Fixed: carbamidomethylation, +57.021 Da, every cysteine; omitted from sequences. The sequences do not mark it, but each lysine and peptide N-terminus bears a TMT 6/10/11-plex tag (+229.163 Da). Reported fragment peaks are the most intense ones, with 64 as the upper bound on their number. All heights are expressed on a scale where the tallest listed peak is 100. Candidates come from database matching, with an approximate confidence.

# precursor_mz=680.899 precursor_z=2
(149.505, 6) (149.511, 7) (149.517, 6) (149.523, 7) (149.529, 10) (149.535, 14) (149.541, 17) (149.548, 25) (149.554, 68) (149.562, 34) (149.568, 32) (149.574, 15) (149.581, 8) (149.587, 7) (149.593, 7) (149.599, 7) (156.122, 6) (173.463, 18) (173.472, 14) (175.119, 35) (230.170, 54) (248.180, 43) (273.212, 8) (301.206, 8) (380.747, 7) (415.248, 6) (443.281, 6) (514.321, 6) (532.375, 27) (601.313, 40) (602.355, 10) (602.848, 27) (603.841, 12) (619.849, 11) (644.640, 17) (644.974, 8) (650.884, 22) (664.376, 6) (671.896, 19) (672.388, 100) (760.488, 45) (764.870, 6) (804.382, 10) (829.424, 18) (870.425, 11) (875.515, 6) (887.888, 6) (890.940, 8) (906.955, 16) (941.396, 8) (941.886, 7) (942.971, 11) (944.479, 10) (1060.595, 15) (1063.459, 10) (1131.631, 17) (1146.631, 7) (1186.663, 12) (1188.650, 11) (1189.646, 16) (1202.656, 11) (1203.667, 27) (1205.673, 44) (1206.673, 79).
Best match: ANADVEKR (confidence 0.99)
PTMs: only the fixed ones
Molecular formula: C52[13C]8H103N15[15N]2O18
Bond coverage: 6 of 7
Species: Chaetomium thermophilum
Order not fixed by the main ion series: V5-E6
Annotation:
(149.505, 6) [none] (149.511, 7) [none] (149.517, 6) [none] (149.523, 7) [none] (149.529, 10) [none] (149.535, 14) [none] (149.541, 17) [none] (149.548, 25) [none] (149.554, 68) [none] (149.562, 34) [none] (149.568, 32) [none] (149.574, 15) [none] (149.581, 8) [none] (149.587, 7) [none] (149.593, 7) [none] (149.599, 7) [none] (156.122, 6) [none] (173.463, 18) [none] (173.472, 14) [none] (175.119, 35) [y1+] (230.170, 54) [cleaved tag] (248.180, 43) [none] (273.212, 8) [a1+] (301.206, 8) [b1+] (380.747, 7) [y4++] (415.248, 6) [b2+] (443.281, 6) [none] (514.321, 6) [none] (532.375, 27) [y2+] (601.313, 40) [b4+] (602.355, 10) [none] (602.848, 27) [none] (603.841, 12) [none] (619.849, 11) [none] (644.640, 17) [none] (644.974, 8) [none] (650.884, 22) [none] (664.376, 6) [none] (671.896, 19) [precursor-H2O++] (672.388, 100) [precursor-NH3++] (760.488, 45) [y4+] (764.870, 6) [none] (804.382, 10) [none] (829.424, 18) [b6+] (870.425, 11) [none] (875.515, 6) [y5+] (887.888, 6) [none] (890.940, 8) [none] (906.955, 16) [none] (941.396, 8) [none] (941.886, 7) [none] (942.971, 11) [none] (944.479, 10) [none] (1060.595, 15) [y7+] (1063.459, 10) [none] (1131.631, 17) [none] (1146.631, 7) [none] (1186.663, 12) [none] (1188.650, 11) [none] (1189.646, 16) [none] (1202.656, 11) [none] (1203.667, 27) [none] (1205.673, 44) [none] (1206.673, 79) [none].

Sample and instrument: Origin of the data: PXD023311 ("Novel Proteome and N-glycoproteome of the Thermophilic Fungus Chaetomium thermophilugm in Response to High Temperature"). The sample is from Thermochaetoides thermophila. Sample conditions: strain: CGMCC 3.17990; material: mycelium; medium: CCM medium; time: 3 days growth; temperature: 30, 50 and 55 °C mixed in one TMT set; fraction: 13. enzyme=trypsin. Instrument: Q Exactive Plus, HCD.